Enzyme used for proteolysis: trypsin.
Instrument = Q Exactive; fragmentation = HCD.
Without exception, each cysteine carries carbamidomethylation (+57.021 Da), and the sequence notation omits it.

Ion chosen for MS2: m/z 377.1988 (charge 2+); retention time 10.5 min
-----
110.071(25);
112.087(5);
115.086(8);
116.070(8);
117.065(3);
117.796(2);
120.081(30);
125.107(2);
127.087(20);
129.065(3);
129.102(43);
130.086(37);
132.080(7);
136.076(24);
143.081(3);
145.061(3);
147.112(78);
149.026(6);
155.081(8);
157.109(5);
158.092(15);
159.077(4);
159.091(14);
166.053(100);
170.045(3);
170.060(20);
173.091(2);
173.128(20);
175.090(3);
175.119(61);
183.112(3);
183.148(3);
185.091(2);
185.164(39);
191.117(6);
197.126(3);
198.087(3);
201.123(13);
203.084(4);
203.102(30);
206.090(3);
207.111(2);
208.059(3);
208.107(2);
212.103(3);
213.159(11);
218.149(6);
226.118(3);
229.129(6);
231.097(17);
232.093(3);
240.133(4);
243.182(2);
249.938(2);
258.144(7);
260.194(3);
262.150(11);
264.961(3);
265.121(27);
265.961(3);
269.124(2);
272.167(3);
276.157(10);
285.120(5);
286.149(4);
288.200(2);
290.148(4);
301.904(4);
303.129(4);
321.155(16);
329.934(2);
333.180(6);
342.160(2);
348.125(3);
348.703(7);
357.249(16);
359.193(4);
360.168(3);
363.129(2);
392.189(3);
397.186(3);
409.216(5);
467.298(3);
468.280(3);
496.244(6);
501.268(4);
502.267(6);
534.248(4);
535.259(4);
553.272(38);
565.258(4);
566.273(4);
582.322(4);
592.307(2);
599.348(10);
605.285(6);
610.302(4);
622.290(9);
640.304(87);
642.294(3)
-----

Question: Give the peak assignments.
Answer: y1 = 175.119, y3 = 409.216, y5 = 553.272, y6 = 640.304, b2 = 201.123, b3 = 258.144, y1-H2O = 157.109, y1-NH3 = 158.092, y2-NH3 = 321.155, y3-NH3 = 392.189, y5-H2O = 535.259, y6-H2O = 622.290, b2-H2O = 183.112, b3-H2O = 240.133, a2 = 173.128, internal SGS = 232.093, internal SGSA = 303.129, imm R-NH3 = 112.087, imm Y = 136.076

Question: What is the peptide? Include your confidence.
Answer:
  ISGSAYR | fairly high

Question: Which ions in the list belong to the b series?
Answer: b2 and b3.